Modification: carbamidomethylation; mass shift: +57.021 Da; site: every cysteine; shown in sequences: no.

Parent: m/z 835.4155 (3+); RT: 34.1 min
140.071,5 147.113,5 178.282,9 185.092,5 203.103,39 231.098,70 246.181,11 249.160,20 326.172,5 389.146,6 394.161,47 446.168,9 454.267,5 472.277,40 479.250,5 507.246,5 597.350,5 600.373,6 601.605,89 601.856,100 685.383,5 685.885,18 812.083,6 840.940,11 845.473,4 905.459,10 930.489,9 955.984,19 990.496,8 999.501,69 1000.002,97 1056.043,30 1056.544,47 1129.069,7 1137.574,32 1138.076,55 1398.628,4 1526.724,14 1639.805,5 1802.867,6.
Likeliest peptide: TEYISTEFNRYGISNEKPEVK
Match probability: 0.99
Modified residues: none | Chemical formula: C111H170N28O38 | Precursor error: +0.6 ppm | Bonds covered: 11 of 20 | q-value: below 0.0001
Peak labels: 1000.002: y(17)(2+) isotope, 231.098: b(2), 999.501: y(17)(2+), 1138.076: y(19)(2+) isotope, 394.161: b(3), 1056.544: y(18)(2+) isotope, 472.277: y(4), 203.103: a(2), 1137.574: y(19)(2+), 1056.043: y(18)(2+), 955.984: y(16)(2+), 840.940: y(14)(2+), 246.181: y(2), 905.459: y(15)(2+), 930.489: y(8), 990.496: y(17)-18(2+), 1129.069: y(19)-17(2+), 600.373: y(5), 326.172: int(PEV), 147.113: y(1), 507.246: b(4), 479.250: a(4), 454.267: y(4)-18

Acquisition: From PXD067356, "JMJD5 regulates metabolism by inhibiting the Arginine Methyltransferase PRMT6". Organisms in this study: Homo sapiens and Mus musculus. Experimental condition: genotype: JMJD5 catalytically dead mutant. Digestion of the proteins employed trypsin. Fragment spectra were generated by HCD and measured on Orbitrap Fusion Lumos.